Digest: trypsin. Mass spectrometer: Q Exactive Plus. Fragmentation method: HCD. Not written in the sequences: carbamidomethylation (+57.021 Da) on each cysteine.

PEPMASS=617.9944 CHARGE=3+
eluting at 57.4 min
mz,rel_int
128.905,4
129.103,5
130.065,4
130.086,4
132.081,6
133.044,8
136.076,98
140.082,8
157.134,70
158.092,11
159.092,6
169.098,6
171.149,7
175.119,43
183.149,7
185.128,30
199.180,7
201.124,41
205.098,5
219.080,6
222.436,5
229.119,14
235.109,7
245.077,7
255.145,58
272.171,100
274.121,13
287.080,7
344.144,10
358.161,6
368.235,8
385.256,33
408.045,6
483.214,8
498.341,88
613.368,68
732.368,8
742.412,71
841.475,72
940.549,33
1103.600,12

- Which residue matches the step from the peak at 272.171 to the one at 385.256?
  The spacing comes out at 113.085. That corresponds to leucine or isoleucine (L/I), residue mass 113.084.

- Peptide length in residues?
  Peptide length = 16 residues.

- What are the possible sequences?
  {"ALFGSCLYVVEDLLPR": 0.99}

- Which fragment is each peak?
  133.04: Imm-C(cam), 136.08: Imm-Y, 157.13: a2, 158.09: y1-NH3, 175.12: y1, 185.13: b2, 201.12: internal-VE-CO, 205.10: internal-FG, 229.12: internal-VE, 245.08: internal-ED, 255.15: y2-NH3, 272.17: y2, 274.12: internal-CL, 344.14: internal-VED, 358.16: internal-EDL, 368.24: y3-NH3, 385.26: y3, 498.34: y4, 613.37: y5, 732.37: y12 2+, 742.41: y6, 841.48: y7, 940.55: y8, 1103.60: y9